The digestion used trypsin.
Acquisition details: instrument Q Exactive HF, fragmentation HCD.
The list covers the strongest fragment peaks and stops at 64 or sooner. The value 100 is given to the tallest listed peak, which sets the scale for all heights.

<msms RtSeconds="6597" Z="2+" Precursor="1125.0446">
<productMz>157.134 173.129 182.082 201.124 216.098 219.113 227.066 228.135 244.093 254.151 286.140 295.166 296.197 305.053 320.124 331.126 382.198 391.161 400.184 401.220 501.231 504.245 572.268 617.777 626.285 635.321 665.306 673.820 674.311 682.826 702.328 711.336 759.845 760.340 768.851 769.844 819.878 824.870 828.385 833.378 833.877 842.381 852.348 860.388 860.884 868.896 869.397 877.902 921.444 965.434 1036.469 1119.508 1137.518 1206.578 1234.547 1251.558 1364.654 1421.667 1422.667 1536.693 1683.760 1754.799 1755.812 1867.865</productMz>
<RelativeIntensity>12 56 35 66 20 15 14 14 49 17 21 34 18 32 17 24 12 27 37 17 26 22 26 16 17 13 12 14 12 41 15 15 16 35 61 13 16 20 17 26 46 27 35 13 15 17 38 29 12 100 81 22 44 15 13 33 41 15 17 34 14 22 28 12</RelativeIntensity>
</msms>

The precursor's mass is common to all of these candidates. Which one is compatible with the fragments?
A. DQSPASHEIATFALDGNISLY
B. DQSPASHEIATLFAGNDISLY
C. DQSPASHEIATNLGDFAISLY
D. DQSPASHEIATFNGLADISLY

(C)
Count of matched b and y ions: 12 for A, 12 for B, 21 for C and 12 for D.

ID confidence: 99%
What each peak is: y_1 = 182.082; y_2 = 295.166; y_3 = 382.198; b_2 = 244.093; b_3 = 331.126; b_8 = 852.348; b_9 = 965.434; b_10 = 1036.469; b_11 = 1137.518; b_12 = 1251.558; b_12++ = 626.285; b_13 = 1364.654; b_13++ = 682.826; b_14 = 1421.667; b_14++ = 711.336; b_15 = 1536.693; b_15++ = 768.851; b_16 = 1683.760; b_16++ = 842.381; b_17 = 1754.799; b_17++ = 877.902; b_2-NH3 = 227.066; b_11-H2O = 1119.508; b_12-NH3++ = 617.777; b_13-H2O++ = 673.820; b_13-NH3++ = 674.311; b_14-H2O++ = 702.328; b_15-H2O++ = 759.845; b_15-NH3++ = 760.340; b_16-H2O++ = 833.378; b_16-NH3++ = 833.877; b_17-H2O++ = 868.896; b_17-NH3++ = 869.397; a_2 = 216.098; int. IS-CO = 173.129; int. IS = 201.124; int. FA = 219.113; int. NL = 228.135; int. LGD = 286.140; int. GDF = 320.124; int. GDFA = 391.161; int. NLGD = 400.184; b_14 13C = 1422.667; b_17 13C = 1755.812